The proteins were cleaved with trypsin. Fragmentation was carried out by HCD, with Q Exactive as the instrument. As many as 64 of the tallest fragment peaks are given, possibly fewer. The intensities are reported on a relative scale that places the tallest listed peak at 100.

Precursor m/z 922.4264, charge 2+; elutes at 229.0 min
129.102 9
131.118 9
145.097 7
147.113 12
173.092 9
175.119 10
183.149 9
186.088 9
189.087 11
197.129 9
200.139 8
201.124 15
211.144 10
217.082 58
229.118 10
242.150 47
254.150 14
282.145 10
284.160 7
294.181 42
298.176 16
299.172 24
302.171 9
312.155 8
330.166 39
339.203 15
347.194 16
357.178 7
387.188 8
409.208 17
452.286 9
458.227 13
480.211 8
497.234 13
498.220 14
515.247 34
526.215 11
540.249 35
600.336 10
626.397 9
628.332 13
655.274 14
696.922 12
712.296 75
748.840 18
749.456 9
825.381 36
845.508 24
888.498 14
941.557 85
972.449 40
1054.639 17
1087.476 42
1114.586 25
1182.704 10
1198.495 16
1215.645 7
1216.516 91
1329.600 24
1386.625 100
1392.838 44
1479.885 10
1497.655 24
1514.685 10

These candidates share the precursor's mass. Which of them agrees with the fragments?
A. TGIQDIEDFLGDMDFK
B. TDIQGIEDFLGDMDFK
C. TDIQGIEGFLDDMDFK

Answer: B
Matched b and y ions per candidate: 13 for A, 18 for B and 15 for C.

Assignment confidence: 0.85
Next best: TDIQGLEDFLGDMDFK, probability 0.10
Fragment matches, taking the likeliest candidate:
ion	m/z
y12	1386.625
y10	1216.516
y6	712.296
b2	217.082
int IQ	242.150
y9	1087.476
y2	294.181
y8	972.449
b3	330.166
y7	825.381
y4	540.249
b5	515.247
y13-NH3	1497.655
y11	1329.600
int IQG	299.172
y13-H2O^2	748.840
y3	409.208
int DI-CO	201.124
y5	655.274
b5-NH3	498.220
b4	458.227
b5-H2O	497.234
b6	628.332
y1	147.113
a2	189.087
y13	1514.685
int DI	229.118
a6	600.336
a3	302.171
y1-H2O	129.102
int QG	186.088
b3-H2O	312.155
int DIQ	357.178